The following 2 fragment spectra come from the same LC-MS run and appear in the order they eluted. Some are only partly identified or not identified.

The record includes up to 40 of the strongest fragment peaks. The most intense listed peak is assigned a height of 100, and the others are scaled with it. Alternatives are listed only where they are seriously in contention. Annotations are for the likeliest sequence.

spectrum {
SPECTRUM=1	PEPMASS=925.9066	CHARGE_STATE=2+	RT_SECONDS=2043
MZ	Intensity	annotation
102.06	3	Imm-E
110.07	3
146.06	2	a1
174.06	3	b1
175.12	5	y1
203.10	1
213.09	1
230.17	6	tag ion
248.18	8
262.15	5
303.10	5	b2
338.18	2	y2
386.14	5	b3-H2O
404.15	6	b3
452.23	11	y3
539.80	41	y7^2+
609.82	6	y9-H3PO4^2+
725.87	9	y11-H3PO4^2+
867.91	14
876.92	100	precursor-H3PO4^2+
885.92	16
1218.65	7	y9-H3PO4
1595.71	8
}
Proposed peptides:
* [Acetyl]-METMAS[Phospho]PGK[TMT6plex]DNYR | 99%
Formula: C71[13C]4H121N19[15N]O28PS2 | Calculated monoisotopic mass: 1849.7943 Da | Precursor error: +2.4 ppm | Matched intensity: 79% | Bonds covered: 7 of 12 | Organism: Homo sapiens | Order taken from the database: M4-S6, P7-D10

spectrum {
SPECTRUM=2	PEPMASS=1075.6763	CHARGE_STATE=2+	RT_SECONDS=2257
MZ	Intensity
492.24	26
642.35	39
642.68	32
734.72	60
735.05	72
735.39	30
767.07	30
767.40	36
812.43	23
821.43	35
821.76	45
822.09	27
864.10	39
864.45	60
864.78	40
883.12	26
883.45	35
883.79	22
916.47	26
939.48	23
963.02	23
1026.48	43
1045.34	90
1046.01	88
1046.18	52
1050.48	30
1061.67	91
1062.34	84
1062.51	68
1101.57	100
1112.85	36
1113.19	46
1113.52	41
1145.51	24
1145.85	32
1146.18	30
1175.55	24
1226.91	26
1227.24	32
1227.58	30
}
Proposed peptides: none found

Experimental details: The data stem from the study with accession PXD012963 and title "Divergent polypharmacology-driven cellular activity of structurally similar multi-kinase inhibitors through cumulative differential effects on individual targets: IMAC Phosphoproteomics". The sample analysed here came from Homo sapiens. Experimental condition: strain: NCI-H1155; material: cells; health: lung cancer cell line; dose: 1 µM; time: 3 h; extract: IMAC phosphopeptide enrichment; tmt channels: DMSO vehicle, foretinib, cabozantinib (duplicates each). For digestion, trypsin was used. Source instrument: Q Exactive.